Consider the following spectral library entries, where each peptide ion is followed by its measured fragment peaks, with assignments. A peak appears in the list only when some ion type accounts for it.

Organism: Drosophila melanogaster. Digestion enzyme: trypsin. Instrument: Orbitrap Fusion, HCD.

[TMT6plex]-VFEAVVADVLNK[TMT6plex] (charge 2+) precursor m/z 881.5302
230.170 100 tag ion
277.118 3 int FE
286.139 4 int VAD
301.243 33 a1
329.238 47 b1
348.155 5 int FEA
376.275 27 y1
385.207 3 int VVAD
399.223 2 int EAVV
447.223 5 int FEAV
448.311 5 a2
473.292 4 y2-NH3
476.306 21 b2
490.318 31 y2
577.354 12 a3
603.402 25 y3
605.349 50 b3
648.391 8 a4
676.386 62 b4
702.470 34 y4
747.459 9 a5
775.454 57 b5
817.497 16 y5
846.527 2 a6
871.507 2 y6-NH3
872.523 4 prec-H2O 2+
873.020 5 prec-NH3 2+
874.523 31 b6
888.534 30 y6
945.560 11 b7
987.603 27 y7
1060.586 40 b8
1086.671 12 y8
1131.660 2 a9
1157.707 12 y9
1159.654 13 b9
1272.739 5 b10
1286.750 7 y10
1386.782 2 b11
1416.793 2 y11-NH3
1433.818 12 y11
Est. probability: 99%

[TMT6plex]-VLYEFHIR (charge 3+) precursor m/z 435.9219
120.081 41 Imm-F
136.076 71 Imm-Y
158.092 4 y1-NH3
175.119 38 y1
213.134 26 y3 2+
223.155 13 int HI-CO
230.170 35 tag ion
251.150 10 int HI
257.139 5 int FH-CO
271.176 8 y2-NH3
285.134 20 int FH
286.668 3 y4 2+
288.202 35 y2
301.243 30 a1
329.238 90 b1
342.184 2 y5-H2O 2+
396.166 9 int EFH-H2O
398.218 4 int FHI
408.234 11 y3-NH3
414.176 7 int EFH
414.327 12 a2
425.261 40 y3
442.322 100 b2
555.303 5 y4-NH3
572.329 31 y4
577.390 11 a3
605.385 37 b3
683.361 9 y5-H2O
701.372 16 y5
706.432 9 a4
734.428 23 b4
853.501 2 a5
864.435 6 y6
881.496 2 b5
977.519 2 y7
Est. probability: 99%

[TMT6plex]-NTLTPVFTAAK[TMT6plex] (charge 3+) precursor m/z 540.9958
120.081 39 Imm-F
145.097 6 int TA-CO
169.134 21 int PV-CO
173.092 4 int TA
197.129 14 int PV
221.129 7 int FT-CO
230.170 17 tag ion
231.113 10 int FT-H2O
249.124 5 int FT
344.197 3 int PVF
344.213 8 b1
374.732 3 y5-H2O 2+
376.276 44 y1
417.266 4 a2
427.250 2 b2-H2O
445.261 32 b2
447.313 89 y2
518.351 60 y3
530.351 7 a3
558.346 40 b3
601.389 2 y4-H2O
619.399 43 y4
631.399 8 a4
641.383 58 b4-H2O
659.394 100 b4
738.436 3 b5-H2O
748.457 10 y5-H2O
756.447 2 b5
766.468 27 y5
827.521 12 a6
847.526 2 y6-H2O
855.516 41 b6
865.537 3 y6
944.579 1 y7-H2O
962.590 1 y7
974.589 1 a7
1002.584 3 b7
Est. probability: 99%

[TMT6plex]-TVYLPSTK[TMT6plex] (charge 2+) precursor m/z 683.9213
136.076 3 Imm-Y
230.170 59 tag ion
263.139 2 int VY
303.223 9 a1
331.217 30 b1
358.265 2 y1-H2O
376.275 19 y1
402.291 11 a2
412.275 5 b2-H2O
430.286 33 b2
477.323 10 y2
564.355 7 y3
565.354 12 a3
575.339 2 b3-H2O
593.349 64 b3
643.398 4 y4-H2O
661.408 100 y4
674.915 4 prec-H2O 2+
678.438 10 a4
706.433 40 b4
774.492 19 y5
890.517 2 b6
937.555 14 y6
1036.624 7 y7
Est. probability: 99%